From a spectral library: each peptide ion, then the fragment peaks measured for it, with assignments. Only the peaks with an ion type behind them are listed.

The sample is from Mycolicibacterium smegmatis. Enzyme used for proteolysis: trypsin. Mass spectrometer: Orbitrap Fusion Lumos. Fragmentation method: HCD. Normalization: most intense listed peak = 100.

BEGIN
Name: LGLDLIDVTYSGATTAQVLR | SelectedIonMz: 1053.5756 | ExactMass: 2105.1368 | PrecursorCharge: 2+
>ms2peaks
{175.118, 8} y1
{229.117, 16} LD internal
{286.138, 21} GLD internal
{288.202, 7} y2
{342.201, 12} LDL internal
{371.228, 8} a4
{381.211, 8} b4-18
{399.222, 58} b4
{484.311, 27} a5
{494.294, 13} b5-18
{512.304, 24} b5
{586.364, 9} y5
{740.416, 14} b7
{788.461, 17} y7
{859.493, 12} y8
{916.515, 42} y9
{1003.547, 62} y10
{1166.609, 61} y11
{1267.656, 100} y12
{1366.720, 31} y13
{1481.748, 51} y14
{1594.827, 18} y15
{1595.831, 19} y15 isotope
END
Estimated confidence: high, 98%

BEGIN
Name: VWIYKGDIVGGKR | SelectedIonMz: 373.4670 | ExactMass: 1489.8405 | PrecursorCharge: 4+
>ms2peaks
{136.075, 22} imm. Y
{159.091, 30} imm. W
{175.118, 26} y1
{258.159, 18} a2
{400.229, 8} y4-17
{417.255, 100} y4
{464.212, 8} YKGD internal
{465.278, 25} y9^2
{516.323, 44} y5
{546.810, 16} y10^2
{629.407, 17} y6
{744.430, 5} y7
{801.454, 56} y8
END
Estimated confidence: high, 99%